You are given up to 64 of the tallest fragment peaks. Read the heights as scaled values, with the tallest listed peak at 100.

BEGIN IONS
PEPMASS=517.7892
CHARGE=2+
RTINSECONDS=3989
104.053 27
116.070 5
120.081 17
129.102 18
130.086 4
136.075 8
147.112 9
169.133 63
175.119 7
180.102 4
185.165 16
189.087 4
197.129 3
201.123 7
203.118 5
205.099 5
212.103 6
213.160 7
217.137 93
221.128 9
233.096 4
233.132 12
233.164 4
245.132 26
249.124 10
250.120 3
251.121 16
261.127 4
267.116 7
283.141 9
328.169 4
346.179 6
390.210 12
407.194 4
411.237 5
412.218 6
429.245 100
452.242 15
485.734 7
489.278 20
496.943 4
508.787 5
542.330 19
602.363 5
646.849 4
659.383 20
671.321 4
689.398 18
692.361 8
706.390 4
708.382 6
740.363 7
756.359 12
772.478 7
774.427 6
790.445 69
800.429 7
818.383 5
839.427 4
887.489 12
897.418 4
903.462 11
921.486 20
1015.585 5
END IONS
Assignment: IMTFIPNAK
How sure: 99%
Monoisotopic mass: 1033.5630 Da
Intensity explained: 60%
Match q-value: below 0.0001
Precursor neutral mass: 1033.564 Da
Residues whose order the peaks leave open: P6-A8
Explained peaks: 429.245 is y4; 217.137 is a2; 790.445 is y7; 104.053 is imm(M); 245.132 is b2; 921.486 is y8; 542.330 is y5; 689.398 is y6; 129.102 is y1-H2O; 120.081 is imm(F); 452.242 is y8-H2O++; 249.124 is internal TF; 283.141 is internal PNA; 221.128 is internal TF-CO; 147.112 is y1; 201.123 is y2-NH3; 212.103 is internal PN; 412.218 is y4-NH3; 346.179 is b3; 411.237 is y4-H2O; 508.787 is precursor-H2O++; 205.099 is internal MT-CO; 130.086 is y1-NH3; 233.096 is internal MT; 328.169 is b3-H2O
Apparently also in the isolation window: M[Oxidation]INYKDLGLVNTR [z=3] - 175.119 is y1; 261.127 is b2; 390.210 is y3; 489.278 is y4; 602.363 is y5; 659.383 is y6; 887.489 is y8; 1015.585 is y9

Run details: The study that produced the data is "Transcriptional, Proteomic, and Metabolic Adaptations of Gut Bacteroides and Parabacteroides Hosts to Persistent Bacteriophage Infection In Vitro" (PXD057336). The proteins were cleaved with trypsin. Acquired on Orbitrap Exploris 480 with HCD.